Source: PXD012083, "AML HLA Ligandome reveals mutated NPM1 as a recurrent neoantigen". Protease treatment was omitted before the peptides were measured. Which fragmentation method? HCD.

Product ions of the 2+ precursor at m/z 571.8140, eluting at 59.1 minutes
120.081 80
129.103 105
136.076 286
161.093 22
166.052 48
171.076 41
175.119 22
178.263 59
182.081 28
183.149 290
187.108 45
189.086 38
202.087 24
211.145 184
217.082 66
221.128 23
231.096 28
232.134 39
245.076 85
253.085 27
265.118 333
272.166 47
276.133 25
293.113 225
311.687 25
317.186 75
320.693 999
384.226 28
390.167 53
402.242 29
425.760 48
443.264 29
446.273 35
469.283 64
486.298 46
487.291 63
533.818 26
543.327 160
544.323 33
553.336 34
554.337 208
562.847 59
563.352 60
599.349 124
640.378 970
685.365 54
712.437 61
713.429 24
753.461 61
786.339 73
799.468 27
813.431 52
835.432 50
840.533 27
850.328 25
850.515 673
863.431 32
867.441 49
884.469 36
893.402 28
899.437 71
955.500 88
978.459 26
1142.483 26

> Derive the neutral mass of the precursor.
1141.613 Da; that is (m/z − 1.00728) times 2.

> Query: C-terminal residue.
R = arginine.

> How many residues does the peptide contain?
The peptide is 10 residues long.

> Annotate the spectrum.
y1 175.12
y4 446.27
y5 543.33
y5^2 272.17
y6 640.38
y6^2 320.69
y7 753.46
y8 850.52
y8^2 425.76
b2 293.11
b3 390.17
y6-H2O^2 311.69
a2 265.12
int. PL-CO 183.15
int. PL 211.15
Imm-Y 136.08

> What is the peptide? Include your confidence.
YEPLPPTIGR
Confidence: secure, 99%

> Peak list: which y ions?
y1, y4, y5, y6, y7 and y8.

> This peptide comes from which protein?
Mitochondrial carrier homolog 2 (MTCH2, Q9Y6C9), residues 32 to 41.